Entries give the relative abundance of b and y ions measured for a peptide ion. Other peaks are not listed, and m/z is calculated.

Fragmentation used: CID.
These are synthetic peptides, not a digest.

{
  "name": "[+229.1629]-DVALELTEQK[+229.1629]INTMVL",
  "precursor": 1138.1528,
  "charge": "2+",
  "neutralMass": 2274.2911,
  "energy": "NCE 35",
  "masses": [345.197, 444.266, 515.303, 628.387, 652.876, 757.429, 793.464, 824.463, 850.006, 870.513, 907.027, 957.551, 966.058, 971.561, 1023.071, 1047.643, 1072.605, 1100.604, 1175.702, 1228.662, 1304.745, 1405.792, 1518.876, 1585.920, 1647.919, 1699.004, 1832.040, 1914.095, 1931.109],
  "heights": [160, 60, 110, 110, 20, 270, 340, 20, 370, 150, 150, 420, 80, 20, 330, 60, 1000, 210, 110, 40, 90, 140, 100, 100, 60, 40, 30, 30, 40],
  "label": ["b1", "b2", "b3", "b4", "y9(2+)", "b5", "b10(2+)", "y12(2+)", "b11(2+)", "b6", "b12(2+)", "b13(2+)", "y15(2+)", "b7", "b14(2+)", "y7", "b15(2+)", "b8", "y8", "b9", "y9", "y10", "y11", "b10", "y12", "b11", "y14", "b13", "y15"]
}

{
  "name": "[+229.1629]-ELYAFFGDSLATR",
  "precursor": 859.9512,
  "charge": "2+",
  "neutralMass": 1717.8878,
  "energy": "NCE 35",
  "masses": [331.677, 347.204, 359.213, 360.188, 460.288, 472.297, 547.320, 635.360, 662.347, 706.397, 719.368, 853.466, 866.437, 1000.534, 1013.505, 1057.556, 1084.542, 1172.583, 1247.605, 1259.615, 1360.690, 1372.699, 1443.736, 1544.783],
  "heights": [90, 10, 250, 20, 20, 270, 1000, 350, 30, 450, 140, 50, 100, 150, 250, 50, 330, 750, 290, 60, 230, 40, 60, 50],
  "label": ["y6(2+)", "y3", "b1", "y7(2+)", "y4", "b2", "y5", "b3", "y6", "b4", "y7", "b5", "y8", "b6", "y9", "b7", "y10", "b8", "y11", "b9", "y12", "b10", "b11", "b12"]
}

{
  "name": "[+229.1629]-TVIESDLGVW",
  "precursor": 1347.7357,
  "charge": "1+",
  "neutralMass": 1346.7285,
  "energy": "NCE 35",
  "masses": [430.286, 543.370, 672.413, 759.445, 874.472, 987.556, 1017.525, 1044.578, 1143.646],
  "heights": [20, 50, 140, 40, 460, 260, 10, 450, 1000],
  "label": ["b2", "b3", "b4", "b5", "b6", "b7", "y9", "b8", "b9"]
}

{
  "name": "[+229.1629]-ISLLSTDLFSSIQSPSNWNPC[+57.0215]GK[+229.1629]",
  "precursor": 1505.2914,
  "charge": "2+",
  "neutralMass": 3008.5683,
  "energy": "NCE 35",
  "masses": [430.286, 433.297, 543.370, 593.328, 656.454, 690.381, 743.486, 804.424, 844.534, 852.422, 959.561, 969.472, 990.503, 1026.015, 1072.645, 1083.528, 1104.546, 1134.052, 1177.568, 1191.578, 1219.714, 1234.110, 1288.631, 1290.652, 1306.746, 1334.168, 1375.663, 1393.778, 1506.862, 1616.805, 1634.920, 1703.837, 1721.952, 1790.869, 1906.037, 1937.938],
  "heights": [50, 30, 110, 30, 200, 720, 90, 240, 50, 10, 680, 20, 170, 10, 300, 20, 160, 10, 10, 170, 410, 30, 1000, 230, 190, 210, 760, 140, 140, 120, 350, 230, 240, 200, 30, 100],
  "label": ["b2", "y2", "b3", "y3", "b4", "y4", "b5", "y5", "b6", "y13(2+)", "b7", "y15(2+)", "y6", "y16(2+)", "b8", "y17(2+)", "y7", "y18(2+)", "y19(2+)", "y8", "b9", "y20(2+)", "y9", "y21(2+)", "b10", "y22(2+)", "y10", "b11", "b12", "y12", "b13", "y13", "b14", "y14", "b16", "y15"]
}

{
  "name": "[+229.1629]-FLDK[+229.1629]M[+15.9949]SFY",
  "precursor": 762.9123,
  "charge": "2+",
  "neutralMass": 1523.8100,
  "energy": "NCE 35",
  "masses": [329.150, 377.239, 481.807, 490.323, 555.325, 598.841, 605.350, 672.375, 920.475, 962.608, 1035.502, 1148.586],
  "heights": [10, 120, 160, 100, 70, 140, 1000, 300, 430, 20, 70, 80],
  "label": ["y2", "b1", "b4(2+)", "b2", "b5(2+)", "b6(2+)", "b3", "b7(2+)", "y5", "b4", "y6", "y7"]
}

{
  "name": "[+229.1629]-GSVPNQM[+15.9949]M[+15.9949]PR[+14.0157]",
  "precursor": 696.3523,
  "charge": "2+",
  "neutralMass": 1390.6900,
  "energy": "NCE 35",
  "masses": [286.187, 287.192, 374.224, 411.683, 460.210, 473.292, 553.260, 570.345, 580.258, 684.388, 812.446, 822.360, 919.412, 959.482, 1018.481, 1105.513, 1106.517, 1203.570],
  "heights": [60, 120, 320, 10, 30, 1000, 30, 30, 60, 90, 100, 10, 870, 100, 60, 70, 270, 20],
  "label": ["y2", "b1", "b2", "y6(2+)", "y7(2+)", "b3", "y9(2+)", "b4", "y4", "b5", "b6", "y6", "y7", "b7", "y8", "y9", "b8", "b9"]
}

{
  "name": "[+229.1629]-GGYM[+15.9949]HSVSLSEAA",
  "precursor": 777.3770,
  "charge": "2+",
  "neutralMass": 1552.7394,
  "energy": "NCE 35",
  "masses": [439.705, 489.239, 490.251, 507.276, 524.242, 532.755, 577.283, 589.297, 632.813, 634.285, 654.312, 676.351, 697.335, 732.853, 791.371, 878.403, 900.442, 977.471, 1064.503, 1177.587],
  "heights": [70, 105, 53, 18, 105, 193, 53, 123, 228, 35, 70, 35, 702, 1000, 70, 88, 18, 228, 53, 70],
  "label": ["b6(2+)", "b7(2+)", "y5", "b3", "y10(2+)", "b8(2+)", "y6", "b9(2+)", "b10(2+)", "y12(2+)", "b4", "y7", "b11(2+)", "b12(2+)", "b5", "b6", "y9", "b7", "b8", "b9"]
}

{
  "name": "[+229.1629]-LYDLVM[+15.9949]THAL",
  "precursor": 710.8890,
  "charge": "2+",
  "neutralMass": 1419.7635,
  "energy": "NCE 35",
  "masses": [340.198, 343.254, 441.246, 458.234, 506.318, 539.766, 588.281, 609.823, 621.345, 645.342, 687.349, 734.429, 800.433, 833.497, 915.460, 980.532, 1078.524, 1081.580],
  "heights": [89, 51, 63, 13, 51, 25, 203, 595, 418, 1000, 101, 114, 165, 329, 25, 215, 38, 240],
  "label": ["y3", "b1", "y4", "y8(2+)", "b2", "y9(2+)", "y5", "b8(2+)", "b3", "b9(2+)", "y6", "b4", "y7", "b5", "y8", "b6", "y9", "b7"]
}

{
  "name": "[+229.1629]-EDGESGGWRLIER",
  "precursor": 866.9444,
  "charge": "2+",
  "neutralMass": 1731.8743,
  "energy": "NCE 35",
  "masses": [304.162, 359.213, 417.246, 474.240, 493.780, 530.330, 531.261, 537.296, 601.817, 602.283, 630.328, 658.825, 660.304, 686.431, 687.842, 715.367, 747.336, 779.889, 804.357, 872.510, 929.532, 986.553, 1047.458, 1073.585, 1202.628, 1203.559, 1259.649, 1374.676, 1429.727, 1558.770],
  "heights": [10, 150, 10, 690, 30, 80, 70, 120, 20, 50, 1000, 40, 190, 40, 310, 80, 70, 760, 50, 20, 30, 30, 10, 190, 20, 80, 410, 80, 20, 290],
  "label": ["y2", "b1", "y3", "b2", "y8(2+)", "y4", "b3", "y9(2+)", "y10(2+)", "b9(2+)", "y11(2+)", "b10(2+)", "b4", "y5", "y12(2+)", "b11(2+)", "b5", "b12(2+)", "b6", "y6", "y7", "y8", "b8", "y9", "y10", "b9", "y11", "y12", "b11", "b12"]
}

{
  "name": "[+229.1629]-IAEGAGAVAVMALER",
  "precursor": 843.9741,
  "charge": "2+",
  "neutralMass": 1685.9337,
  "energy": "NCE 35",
  "masses": [304.162, 343.254, 414.291, 417.246, 444.752, 488.283, 543.334, 544.300, 572.811, 600.355, 619.323, 671.393, 672.851, 718.392, 728.414, 789.429, 799.451, 888.497, 898.520, 959.534, 969.557, 1016.556, 1068.625, 1087.593, 1144.614, 1199.666, 1270.703, 1273.657, 1344.694, 1383.787, 1512.829],
  "heights": [10, 410, 300, 20, 10, 60, 480, 100, 10, 350, 130, 270, 60, 100, 230, 270, 500, 210, 330, 130, 360, 520, 300, 200, 980, 120, 120, 440, 1000, 100, 220],
  "label": ["y2", "b1", "b2", "y3", "y8(2+)", "y4", "b3", "y11(2+)", "y12(2+)", "b4", "y5", "b5", "y14(2+)", "y6", "b6", "y7", "b7", "y8", "b8", "y9", "b9", "y10", "b10", "y11", "y12", "b11", "b12", "y13", "y14", "b13", "b14"]
}

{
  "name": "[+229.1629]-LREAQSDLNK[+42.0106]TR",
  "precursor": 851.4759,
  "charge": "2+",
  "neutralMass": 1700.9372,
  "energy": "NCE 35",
  "masses": [343.254, 446.272, 457.766, 499.355, 515.280, 560.315, 571.822, 602.302, 628.398, 673.399, 680.352, 699.435, 713.896, 764.420, 788.426, 827.494, 875.458, 914.526, 1003.517, 1029.553, 1074.554, 1142.637, 1203.596, 1256.680, 1426.785, 1527.833],
  "heights": [30, 20, 70, 50, 80, 30, 20, 10, 70, 1000, 40, 30, 100, 90, 90, 50, 30, 30, 30, 890, 100, 20, 90, 60, 20, 70],
  "label": ["b1", "y3", "b6(2+)", "b2", "b7(2+)", "y4", "b8(2+)", "y10(2+)", "b3", "y5", "y11(2+)", "b4", "b10(2+)", "b11(2+)", "y6", "b5", "y7", "b6", "y8", "b7", "y9", "b8", "y10", "b9", "b10", "b11"]
}

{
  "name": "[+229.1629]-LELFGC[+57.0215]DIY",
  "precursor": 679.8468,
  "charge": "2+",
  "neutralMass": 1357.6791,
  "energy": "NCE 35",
  "masses": [410.192, 472.297, 570.223, 585.381, 627.244, 732.449, 774.313, 789.471, 887.397, 949.501, 1064.528, 1177.612],
  "heights": [31, 94, 31, 250, 125, 406, 156, 94, 62, 187, 1000, 125],
  "label": ["y3", "b2", "y4", "b3", "y5", "b4", "y6", "b5", "y7", "b6", "b7", "b8"]
}

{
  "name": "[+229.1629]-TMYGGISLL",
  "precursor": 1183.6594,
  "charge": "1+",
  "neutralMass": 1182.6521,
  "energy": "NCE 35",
  "masses": [331.218, 445.302, 462.258, 625.322, 682.343, 722.408, 739.365, 852.449, 853.449, 939.481, 1052.565],
  "heights": [10, 10, 150, 190, 140, 20, 380, 380, 1000, 290, 120],
  "label": ["b1", "y4", "b2", "b3", "b4", "y7", "b5", "b6", "y8", "b7", "b8"]
}

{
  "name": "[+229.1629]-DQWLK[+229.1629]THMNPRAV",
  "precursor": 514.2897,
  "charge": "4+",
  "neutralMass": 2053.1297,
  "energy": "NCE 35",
  "masses": [344.184, 345.224, 412.713, 428.247, 442.277, 456.599, 463.237, 465.941, 473.256, 500.280, 527.968, 538.294, 556.320, 565.342, 570.645, 615.866, 622.678, 641.866, 646.358, 659.335, 684.395, 687.361, 698.408, 772.419, 806.937, 824.420, 925.467],
  "heights": [25, 188, 50, 38, 462, 137, 100, 25, 137, 75, 25, 137, 475, 1000, 125, 413, 25, 312, 25, 213, 312, 525, 88, 38, 12, 88, 50],
  "label": ["y6(2+)", "y3", "y7(2+)", "y9(3+)", "y4", "b7(3+)", "y8(2+)", "y10(3+)", "b2", "b8(3+)", "y11(3+)", "b9(3+)", "y5", "b5(2+)", "b10(3+)", "b6(2+)", "b11(3+)", "y9(2+)", "b12(3+)", "b3", "b7(2+)", "y6", "y10(2+)", "b4", "b9(2+)", "y7", "y8"]
}